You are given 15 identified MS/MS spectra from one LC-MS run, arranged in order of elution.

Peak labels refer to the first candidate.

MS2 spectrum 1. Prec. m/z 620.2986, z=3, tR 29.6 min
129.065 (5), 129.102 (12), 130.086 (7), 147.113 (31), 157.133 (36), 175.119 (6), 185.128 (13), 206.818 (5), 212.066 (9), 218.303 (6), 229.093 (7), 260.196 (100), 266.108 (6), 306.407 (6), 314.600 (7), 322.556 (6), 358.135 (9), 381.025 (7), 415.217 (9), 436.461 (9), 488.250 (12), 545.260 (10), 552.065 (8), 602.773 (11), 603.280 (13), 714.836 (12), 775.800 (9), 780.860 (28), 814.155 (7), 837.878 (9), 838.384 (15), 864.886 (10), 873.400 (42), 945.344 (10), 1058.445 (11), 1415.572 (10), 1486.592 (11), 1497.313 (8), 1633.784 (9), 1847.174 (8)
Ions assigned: 129.10 (y1-H2O) | 130.09 (y1-NH3) | 147.11 (y1) | 157.13 (a2) | 185.13 (b2) | 229.09 (internal NN) | 260.20 (y2) | 358.14 (internal NNE) | 545.26 (y9++) | 602.77 (y10++) | 603.28 (y10++ iso1) | 714.84 (y12-H2O++) | 780.86 (y13++) | 837.88 (y14++) | 838.38 (y14++ iso1) | 864.89 (y15-NH3++) | 873.40 (y15++)
Peptide matches:
1. IANNELDDQGREEDLK (90%)
Mods: none
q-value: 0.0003
Protein: Uncharacterized protein (THSYN_22185, A0A2K8UCX3)
Residues the ladder does not order: N4-L6, D8-D14

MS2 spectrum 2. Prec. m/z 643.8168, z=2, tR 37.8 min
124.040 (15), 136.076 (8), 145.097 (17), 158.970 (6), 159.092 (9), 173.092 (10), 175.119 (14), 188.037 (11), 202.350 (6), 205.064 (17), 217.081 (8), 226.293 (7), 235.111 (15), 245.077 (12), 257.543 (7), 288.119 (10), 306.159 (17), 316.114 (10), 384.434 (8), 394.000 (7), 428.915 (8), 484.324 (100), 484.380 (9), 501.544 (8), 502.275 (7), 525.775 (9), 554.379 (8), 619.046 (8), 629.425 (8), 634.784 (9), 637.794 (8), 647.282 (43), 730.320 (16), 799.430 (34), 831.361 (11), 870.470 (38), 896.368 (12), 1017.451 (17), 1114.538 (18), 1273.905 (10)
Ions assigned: 145.10 (a2) | 173.09 (b2) | 175.12 (y1) | 217.08 (internal DE-CO) | 245.08 (internal DE) | 288.12 (b3) | 316.11 (internal ADE) | 484.32 (y4) | 799.43 (y7) | 870.47 (y8) | 1114.54 (y10)
Peptide matches:
1. TADEAAEDPLVR (99%)
Mods: none
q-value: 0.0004
Protein: Transporter (THSYN_18355, A0A2K8UAV8)
Residues the ladder does not order: T1-A2, A6-D8, P9-V11

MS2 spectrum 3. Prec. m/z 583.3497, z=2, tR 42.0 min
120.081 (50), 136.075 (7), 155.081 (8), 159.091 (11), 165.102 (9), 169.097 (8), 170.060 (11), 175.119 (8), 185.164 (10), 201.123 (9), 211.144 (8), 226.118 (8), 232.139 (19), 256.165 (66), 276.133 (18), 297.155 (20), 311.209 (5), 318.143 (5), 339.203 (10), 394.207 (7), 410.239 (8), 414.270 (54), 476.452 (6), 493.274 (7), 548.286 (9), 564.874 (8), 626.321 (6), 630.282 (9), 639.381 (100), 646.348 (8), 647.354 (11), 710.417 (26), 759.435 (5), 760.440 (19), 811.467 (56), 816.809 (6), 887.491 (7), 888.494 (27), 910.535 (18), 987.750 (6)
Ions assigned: 155.08 (internal PG) | 169.10 (internal AP) | 201.12 (internal VT) | 226.12 (internal APG) | 256.17 (b3) | 297.16 (internal APGA) | 339.20 (internal APAV) | 394.21 (internal PGAPA) | 414.27 (y4) | 493.27 (internal PGAPAV) | 639.38 (y7) | 710.42 (y8) | 811.47 (y9) | 910.54 (y10)
Peptide matches:
1. AALVTAPGAPAVK (90%)
Mods: none
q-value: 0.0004
Protein: Photosynthetic complex assembly protein PuhC (THSYN_31395, A0A2K8UIW3)
Residues the ladder does not order: A1-L3, P7-A9, P10-K13

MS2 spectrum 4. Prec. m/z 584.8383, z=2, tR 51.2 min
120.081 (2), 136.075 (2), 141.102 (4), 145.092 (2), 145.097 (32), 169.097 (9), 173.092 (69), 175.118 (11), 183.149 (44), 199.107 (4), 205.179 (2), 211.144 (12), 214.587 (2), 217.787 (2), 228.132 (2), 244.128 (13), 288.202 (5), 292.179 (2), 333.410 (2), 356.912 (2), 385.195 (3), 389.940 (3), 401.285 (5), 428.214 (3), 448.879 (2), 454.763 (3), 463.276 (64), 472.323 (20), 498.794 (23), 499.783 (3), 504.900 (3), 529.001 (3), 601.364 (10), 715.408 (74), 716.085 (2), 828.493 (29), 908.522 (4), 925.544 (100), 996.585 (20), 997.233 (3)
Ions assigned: 141.10 (internal AP-CO) | 145.10 (a2) | 169.10 (internal AP) | 173.09 (b2) | 175.12 (y1) | 183.15 (internal PI-CO) | 211.14 (internal PI) | 228.13 (internal IN) | 244.13 (b3) | 288.20 (y2) | 292.18 (y5-H2O++) | 401.29 (y3) | 428.21 (internal INEA) | 454.76 (y8-NH3++) | 463.28 (y8++) | 472.32 (y4) | 498.79 (y9++) | 601.36 (y5) | 715.41 (y6) | 828.49 (y7) | 908.52 (y8-NH3) | 925.54 (y8) | 996.59 (y9)
Peptide matches:
1. TAAPINEALLR (99%)
Mods: none
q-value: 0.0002
Protein: Histidinol-phosphate aminotransferase (hisC, A0A2K8UDF7)
Residues the ladder does not order: T1-A2

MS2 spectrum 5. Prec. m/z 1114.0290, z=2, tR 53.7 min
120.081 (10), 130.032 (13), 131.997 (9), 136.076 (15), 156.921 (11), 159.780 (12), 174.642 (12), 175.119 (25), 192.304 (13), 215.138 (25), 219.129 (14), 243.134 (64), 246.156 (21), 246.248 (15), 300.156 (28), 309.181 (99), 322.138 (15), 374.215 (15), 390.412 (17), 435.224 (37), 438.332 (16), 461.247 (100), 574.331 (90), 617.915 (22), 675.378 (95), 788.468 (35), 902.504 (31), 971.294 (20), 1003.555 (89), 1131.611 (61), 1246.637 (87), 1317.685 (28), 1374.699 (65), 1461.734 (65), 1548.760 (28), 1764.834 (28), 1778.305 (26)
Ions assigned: 136.08 (immonium Y) | 175.12 (y1) | 215.14 (a2) | 243.13 (b2) | 246.16 (y2) | 300.16 (b3) | 322.14 (internal GYT) | 374.22 (y3) | 461.25 (y4) | 574.33 (y5) | 675.38 (y6) | 788.47 (y7) | 902.50 (y8) | 1003.56 (y9) | 1131.61 (y10) | 1246.64 (y11) | 1317.69 (y12) | 1374.70 (y13) | 1461.73 (y14) | 1548.76 (y15) | 1764.83 (y17)
Peptide matches:
1. LEGYTDSSGADQTNLTLSQAR (99%)
Mods: none
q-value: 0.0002
Protein: OmpA-like domain-containing protein (THSYN_00905, A0A2K8U286)
Residues the ladder does not order: L1-E2, T5-D6

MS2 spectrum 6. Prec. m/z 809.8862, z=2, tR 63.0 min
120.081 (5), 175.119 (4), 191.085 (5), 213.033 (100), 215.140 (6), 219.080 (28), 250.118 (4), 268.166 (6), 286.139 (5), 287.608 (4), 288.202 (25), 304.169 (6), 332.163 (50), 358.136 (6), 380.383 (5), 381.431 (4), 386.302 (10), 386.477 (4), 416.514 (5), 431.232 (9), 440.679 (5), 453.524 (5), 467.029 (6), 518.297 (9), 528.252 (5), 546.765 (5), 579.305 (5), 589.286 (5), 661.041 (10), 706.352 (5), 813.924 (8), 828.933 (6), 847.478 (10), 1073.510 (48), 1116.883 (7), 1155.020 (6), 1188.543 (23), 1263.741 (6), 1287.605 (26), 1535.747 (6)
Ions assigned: 175.12 (y1) | 191.09 (a2) | 215.14 (internal IT) | 219.08 (b2) | 268.17 (b3-CH4SO) | 288.20 (y2) | 304.17 (a3) | 332.16 (b3) | 431.23 (b4) | 528.25 (b5-H2O) | 1073.51 (y9) | 1188.54 (y10) | 1287.61 (y11)
Peptide matches:
1. M(+15.99)ALVDPITDDEDIR (90%)
Mods: oxidation on M1
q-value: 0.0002
Protein: CbbQ (cbbQ, H9ZYN1)
Residues the ladder does not order: M1-A2, P6-D12

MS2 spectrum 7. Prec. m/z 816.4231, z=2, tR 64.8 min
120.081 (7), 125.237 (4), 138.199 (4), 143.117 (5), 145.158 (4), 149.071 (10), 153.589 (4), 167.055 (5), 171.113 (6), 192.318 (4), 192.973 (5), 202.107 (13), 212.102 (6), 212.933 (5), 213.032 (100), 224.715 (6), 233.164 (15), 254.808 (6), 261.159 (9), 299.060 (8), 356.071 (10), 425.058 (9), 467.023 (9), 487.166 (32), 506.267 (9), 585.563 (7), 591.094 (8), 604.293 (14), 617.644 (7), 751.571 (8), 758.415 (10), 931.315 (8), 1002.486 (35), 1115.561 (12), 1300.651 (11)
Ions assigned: 120.08 (immonium F) | 233.16 (a2) | 261.16 (b2) | 758.42 (y7) | 1002.49 (y9) | 1115.56 (y10) | 1300.65 (y12)
Peptide matches:
1. IFAGQLDEAQAAIER (90%)
Mods: none
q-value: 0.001
Protein: Siroheme synthase (cysG, A0A2K8UAH1)
Residues the ladder does not order: I1-F2, G4-Q5, D7-E8, A9-R15

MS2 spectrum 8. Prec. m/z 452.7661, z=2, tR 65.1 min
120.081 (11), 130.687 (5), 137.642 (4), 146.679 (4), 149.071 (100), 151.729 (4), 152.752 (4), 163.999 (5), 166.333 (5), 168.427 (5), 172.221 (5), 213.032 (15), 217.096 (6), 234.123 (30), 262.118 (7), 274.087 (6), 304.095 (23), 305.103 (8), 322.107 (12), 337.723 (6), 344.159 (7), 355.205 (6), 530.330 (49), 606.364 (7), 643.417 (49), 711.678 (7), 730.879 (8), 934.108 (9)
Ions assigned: 120.08 (immonium F) | 234.12 (a2) | 262.12 (b2) | 530.33 (y4) | 643.42 (y5)
Peptide matches:
1. NFIELIR (85%)
2. something else (15%)
Mods: none
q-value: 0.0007
Protein: Sulfurtransferase (THSYN_24205, A0A2K8UF68)
Residues the ladder does not order: N1-F2, E4-R7

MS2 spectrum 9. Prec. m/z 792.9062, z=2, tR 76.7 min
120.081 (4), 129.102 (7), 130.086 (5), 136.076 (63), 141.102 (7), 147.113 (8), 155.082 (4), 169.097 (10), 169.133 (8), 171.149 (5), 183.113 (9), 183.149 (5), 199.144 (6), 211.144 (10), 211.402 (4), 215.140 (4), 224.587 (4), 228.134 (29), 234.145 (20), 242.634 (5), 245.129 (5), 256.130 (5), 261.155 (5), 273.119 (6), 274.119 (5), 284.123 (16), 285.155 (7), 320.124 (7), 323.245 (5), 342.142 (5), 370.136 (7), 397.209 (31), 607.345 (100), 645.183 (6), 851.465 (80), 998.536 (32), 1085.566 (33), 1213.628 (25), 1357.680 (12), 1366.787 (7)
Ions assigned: 120.08 (immonium F) | 129.10 (y1-H2O) | 130.09 (y1-NH3) | 136.08 (immonium Y) | 147.11 (y1) | 183.15 (internal PI-CO) | 211.14 (internal PI) | 228.13 (b2) | 234.15 (y2) | 245.13 (internal FP) | 273.12 (internal GSGA) | 285.16 (b3) | 397.21 (y3) | 607.35 (y5) | 851.47 (y7) | 998.54 (y8) | 1085.57 (y9) | 1213.63 (y11) | 1357.68 (y13)
Peptide matches:
1. LNGSGASFPFPIYSK (99%)
Mods: none
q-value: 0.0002
Protein: Phosphate-binding protein PstS (THSYN_30830, A0A2K8UII5)
Residues the ladder does not order: L1-N2, G5-A6, P9-F10, P11-I12

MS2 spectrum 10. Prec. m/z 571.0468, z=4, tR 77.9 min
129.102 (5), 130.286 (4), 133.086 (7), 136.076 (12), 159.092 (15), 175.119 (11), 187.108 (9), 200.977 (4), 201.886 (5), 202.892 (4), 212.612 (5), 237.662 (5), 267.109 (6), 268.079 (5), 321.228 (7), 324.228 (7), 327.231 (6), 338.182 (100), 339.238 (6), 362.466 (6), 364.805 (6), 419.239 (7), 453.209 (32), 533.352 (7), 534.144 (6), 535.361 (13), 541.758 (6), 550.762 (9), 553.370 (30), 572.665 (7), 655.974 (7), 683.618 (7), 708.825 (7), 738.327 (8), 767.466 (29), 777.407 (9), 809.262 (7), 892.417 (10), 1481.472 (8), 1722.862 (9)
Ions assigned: 136.08 (immonium Y) | 159.09 (immonium W) | 175.12 (y1) | 267.11 (internal EH) | 321.23 (b3-H2O) | 324.23 (internal PLL) | 338.18 (y2) | 339.24 (b3) | 453.21 (y3) | 535.36 (b5-H2O) | 541.76 (y8-H2O++) | 550.76 (y8++) | 553.37 (b5) | 767.47 (b7) | 892.42 (y6)
Peptide matches:
1. KPLLTVDVWEHAYYIDYR (90%)
Mods: none
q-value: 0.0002
Protein: Superoxide dismutase (THSYN_22720, A0A2K8UD25)
Residues the ladder does not order: K1-L3, L4-T5, V6-D7, V8-E10, H11-A12, Y13-I15

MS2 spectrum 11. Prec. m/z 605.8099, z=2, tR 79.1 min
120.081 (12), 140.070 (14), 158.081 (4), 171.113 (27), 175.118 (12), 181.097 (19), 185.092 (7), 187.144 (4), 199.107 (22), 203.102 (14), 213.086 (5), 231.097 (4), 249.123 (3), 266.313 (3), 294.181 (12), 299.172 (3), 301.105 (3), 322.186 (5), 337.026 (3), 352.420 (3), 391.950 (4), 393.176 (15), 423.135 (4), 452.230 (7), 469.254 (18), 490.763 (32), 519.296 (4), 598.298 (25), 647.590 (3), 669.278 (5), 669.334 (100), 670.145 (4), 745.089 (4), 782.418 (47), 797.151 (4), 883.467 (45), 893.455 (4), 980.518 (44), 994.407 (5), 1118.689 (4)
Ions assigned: 120.08 (immonium F) | 171.11 (internal TP-CO) | 175.12 (y1) | 181.10 (internal TP-H2O) | 199.11 (internal TP) | 203.10 (a2) | 213.09 (b2-H2O) | 231.10 (b2) | 322.19 (y2) | 452.23 (y3-NH3) | 469.25 (y3) | 490.76 (y8++) | 598.30 (y4) | 669.33 (y5) | 782.42 (y6) | 883.47 (y7) | 980.52 (y8)
Peptide matches:
1. ETPTIAEFFR (99%)
Mods: none
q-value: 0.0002
Protein: Sulfatase N-terminal domain-containing protein (THSYN_18015, A0A2K8UC79)
Residues the ladder does not order: E1-T2

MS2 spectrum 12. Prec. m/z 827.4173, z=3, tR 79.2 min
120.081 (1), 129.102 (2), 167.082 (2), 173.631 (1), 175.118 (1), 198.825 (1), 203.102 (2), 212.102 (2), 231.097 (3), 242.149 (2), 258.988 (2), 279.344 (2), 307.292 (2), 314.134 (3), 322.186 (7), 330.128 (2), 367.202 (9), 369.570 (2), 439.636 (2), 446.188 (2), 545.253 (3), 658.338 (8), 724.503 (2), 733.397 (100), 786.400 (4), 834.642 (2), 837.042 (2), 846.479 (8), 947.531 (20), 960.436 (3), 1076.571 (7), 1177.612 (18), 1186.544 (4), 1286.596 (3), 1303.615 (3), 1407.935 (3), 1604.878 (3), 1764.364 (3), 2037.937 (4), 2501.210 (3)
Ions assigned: 120.08 (immonium F) | 175.12 (y1) | 203.10 (internal TE-CO) | 212.10 (internal PN) | 231.10 (internal TE) | 242.15 (internal IQ) | 314.13 (b3-NH3) | 322.19 (y2) | 330.13 (internal DDV) | 367.20 (y6++) | 446.19 (b4) | 545.25 (b5) | 658.34 (b6) | 733.40 (y6) | 786.40 (b7) | 846.48 (y7) | 947.53 (y8) | 1076.57 (y9) | 1177.61 (y10) | 1186.54 (b11-H2O) | 1286.60 (b12-NH3) | 1303.62 (b12)
Peptide matches:
1. SKDDVIQMEGTVTETLPNTVFR (99%)
Mods: none
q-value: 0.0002
Protein: Translation initiation factor IF-1 (infA, A0A2K8U3M8)
Residues the ladder does not order: S1-D4, M8-V12, P17-V20

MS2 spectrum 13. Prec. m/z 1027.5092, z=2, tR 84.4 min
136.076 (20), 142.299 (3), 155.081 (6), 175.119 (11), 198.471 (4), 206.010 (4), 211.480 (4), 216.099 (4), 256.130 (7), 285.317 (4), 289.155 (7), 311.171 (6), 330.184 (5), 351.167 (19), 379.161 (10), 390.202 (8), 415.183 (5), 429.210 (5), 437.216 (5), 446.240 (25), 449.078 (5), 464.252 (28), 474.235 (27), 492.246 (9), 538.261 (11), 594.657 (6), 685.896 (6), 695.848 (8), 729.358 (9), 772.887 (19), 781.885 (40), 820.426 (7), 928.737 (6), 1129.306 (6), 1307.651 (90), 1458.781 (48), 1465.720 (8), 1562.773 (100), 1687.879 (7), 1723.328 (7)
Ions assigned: 136.08 (immonium Y) | 155.08 (internal PG) | 175.12 (y1) | 216.10 (internal GTG) | 256.13 (internal PGT) | 311.17 (b4-H2O) | 379.16 (internal GTGY) | 415.18 (internal PSTE) | 437.22 (y3) | 464.25 (a5) | 474.24 (b5-H2O) | 492.25 (b5) | 538.26 (y4) | 695.85 (y12-H2O++) | 729.36 (b8-H2O) | 772.89 (y14-H2O++) | 781.89 (y14++) | 1307.65 (y11) | 1465.72 (y13) | 1562.77 (y14)
Peptide matches:
1. LGTGYPGTPSTEILETFDR (90%)
Mods: none
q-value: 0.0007
Protein: Indolepyruvate oxidoreductase subunit IorA (THSYN_10225, A0A2K8U6U6)
Residues the ladder does not order: L1-Y5, G7-T8, P9-E15, F17-D18

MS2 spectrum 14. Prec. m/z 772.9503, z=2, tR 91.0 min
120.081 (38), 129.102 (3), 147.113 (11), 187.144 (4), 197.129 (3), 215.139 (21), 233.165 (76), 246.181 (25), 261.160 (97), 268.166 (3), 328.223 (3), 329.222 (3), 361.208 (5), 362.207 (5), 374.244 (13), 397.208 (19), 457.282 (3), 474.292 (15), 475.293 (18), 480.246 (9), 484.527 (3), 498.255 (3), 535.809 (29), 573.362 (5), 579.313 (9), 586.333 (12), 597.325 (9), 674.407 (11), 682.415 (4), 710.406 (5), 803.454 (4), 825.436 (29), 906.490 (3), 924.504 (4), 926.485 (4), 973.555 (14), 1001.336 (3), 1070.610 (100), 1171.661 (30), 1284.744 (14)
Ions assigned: 120.08 (immonium F) | 129.10 (y1-H2O) | 147.11 (y1) | 187.14 (internal IT-CO) | 197.13 (internal IT-H2O) | 215.14 (internal IT) | 233.17 (a2) | 246.18 (y2) | 261.16 (b2) | 268.17 (internal PGL) | 328.22 (internal LIT) | 361.21 (y3) | 374.24 (b3) | 397.21 (internal PGLE) | 457.28 (b4-H2O) | 474.29 (y4) | 475.29 (b4) | 498.26 (internal PGLET) | 535.81 (y10++) | 573.36 (y5) | 586.33 (y11++) | 597.33 (internal PGLETV) | 674.41 (y6) | 803.45 (y7) | 973.56 (y9) | 1070.61 (y10) | 1171.66 (y11) | 1284.74 (y12)
Peptide matches:
1. FLITPGLETVIDVK (99%)
Mods: none
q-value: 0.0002
Protein: Glucans biosynthesis protein G (THSYN_12895, A0A2K8U856)
Residues the ladder does not order: F1-L2, G6-L7

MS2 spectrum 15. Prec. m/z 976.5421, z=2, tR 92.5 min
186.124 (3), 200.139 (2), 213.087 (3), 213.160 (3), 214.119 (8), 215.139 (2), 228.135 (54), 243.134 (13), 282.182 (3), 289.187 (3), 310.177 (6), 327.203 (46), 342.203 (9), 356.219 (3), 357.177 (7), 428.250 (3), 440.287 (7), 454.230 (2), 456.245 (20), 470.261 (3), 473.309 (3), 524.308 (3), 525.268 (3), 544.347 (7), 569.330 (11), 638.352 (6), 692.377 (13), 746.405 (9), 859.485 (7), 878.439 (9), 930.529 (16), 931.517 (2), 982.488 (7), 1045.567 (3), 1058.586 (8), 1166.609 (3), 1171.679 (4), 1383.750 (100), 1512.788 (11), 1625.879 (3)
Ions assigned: 186.12 (internal NV-CO) | 200.14 (a2) | 213.09 (internal PD) | 213.16 (internal VL) | 214.12 (internal NV) | 215.14 (internal LE-CO) | 228.14 (b2) | 243.13 (internal LE) | 289.19 (y3) | 310.18 (b3-NH3) | 327.20 (b3) | 342.20 (internal VLE) | 357.18 (internal DLQ) | 440.29 (b4) | 454.23 (internal PDLQ) | 456.25 (internal NVLE) | 473.31 (y5) | 525.27 (internal PDLQA) | 544.35 (y6) | 569.33 (b5) | 638.35 (internal PDLQAL) | 692.38 (y14++) | 746.41 (y8) | 859.49 (y9) | 930.53 (y10) | 1058.59 (y11) | 1171.68 (y12) | 1383.75 (y14) | 1512.79 (y15) | 1625.88 (y16)
Peptide matches:
1. INVLEPDLQALSDAALAAK (99%)
Mods: none
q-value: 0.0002
Protein: Protein translocase subunit SecA (secA, A0A2K8U3E1)
Residues the ladder does not order: I1-N2, P6-D7, S12-D13, A15-L16, A17-K19

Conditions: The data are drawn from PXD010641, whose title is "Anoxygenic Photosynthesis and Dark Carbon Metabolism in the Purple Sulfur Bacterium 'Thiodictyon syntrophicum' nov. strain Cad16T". The sample under study is from Candidatus Thiodictyon syntrophicum str. Cad16. Sample conditions: strain: Cad16T; genome: GCA_002813775.1; material: cells from in situ dialysis bag culture; medium: autotrophic Pfennig's medium II; setting: Lake Cadagno chemocline, in situ. Digested with trypsin. The instrument was Q Exactive, and the fragmentation method was HCD.